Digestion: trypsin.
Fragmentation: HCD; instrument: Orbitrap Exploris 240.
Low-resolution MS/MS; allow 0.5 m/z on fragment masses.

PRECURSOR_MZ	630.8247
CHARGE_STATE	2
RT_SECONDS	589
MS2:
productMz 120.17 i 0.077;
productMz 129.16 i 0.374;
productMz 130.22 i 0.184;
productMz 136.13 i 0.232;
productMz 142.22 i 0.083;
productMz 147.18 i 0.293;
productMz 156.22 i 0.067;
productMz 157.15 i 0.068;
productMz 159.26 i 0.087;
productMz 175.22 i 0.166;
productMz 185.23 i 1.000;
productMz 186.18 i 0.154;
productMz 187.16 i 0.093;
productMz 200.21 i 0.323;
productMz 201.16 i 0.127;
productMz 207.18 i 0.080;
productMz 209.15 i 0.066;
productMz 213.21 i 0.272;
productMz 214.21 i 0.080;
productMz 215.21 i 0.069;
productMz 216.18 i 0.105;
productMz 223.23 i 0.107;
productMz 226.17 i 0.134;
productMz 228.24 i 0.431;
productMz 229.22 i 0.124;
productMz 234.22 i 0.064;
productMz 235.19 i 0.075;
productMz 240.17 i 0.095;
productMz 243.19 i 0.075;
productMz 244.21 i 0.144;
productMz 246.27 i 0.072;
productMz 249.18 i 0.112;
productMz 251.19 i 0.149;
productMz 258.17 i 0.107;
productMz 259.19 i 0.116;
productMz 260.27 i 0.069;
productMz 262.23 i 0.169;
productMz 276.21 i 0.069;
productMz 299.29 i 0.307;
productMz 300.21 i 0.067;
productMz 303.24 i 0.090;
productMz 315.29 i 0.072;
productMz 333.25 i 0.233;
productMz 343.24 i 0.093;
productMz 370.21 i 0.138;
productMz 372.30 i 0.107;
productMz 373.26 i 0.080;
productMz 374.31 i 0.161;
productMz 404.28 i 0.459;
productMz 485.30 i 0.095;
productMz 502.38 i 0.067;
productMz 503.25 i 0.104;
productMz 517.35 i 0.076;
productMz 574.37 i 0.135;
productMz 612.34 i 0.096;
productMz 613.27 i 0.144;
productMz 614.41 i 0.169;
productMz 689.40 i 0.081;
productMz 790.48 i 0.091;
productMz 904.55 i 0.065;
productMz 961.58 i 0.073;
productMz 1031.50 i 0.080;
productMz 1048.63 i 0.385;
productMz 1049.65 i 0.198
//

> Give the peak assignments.
147.18 y1 | 246.27 y2 | 303.24 y3 | 374.31 y4 | 503.25 y5 | 574.37 y6 | 689.40 y7 | 790.48 y8 | 904.55 y9 | 961.58 y10 | 1048.63 y11 | 213.21 b2 | 300.21 b3 | 129.16 y1-H2O | 228.24 y2-H2O | 485.30 y5-H2O | 1031.50 y11-NH3 | 185.23 a2 | 1049.65 y11 iso1

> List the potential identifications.
LVSGNTDAEAGVK
Confidence: very high, 99%

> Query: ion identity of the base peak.
The peak at m/z 185.23 is a2: the first 2 residues (LV), charge 1+, minus CO.

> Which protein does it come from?
Apolipophorins (LOC408961, A0A7M7SQ18), residues 200 to 212.

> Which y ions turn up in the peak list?
y1, y2, y3, y4, y5, y6, y7, y8, y9, y10 and y11.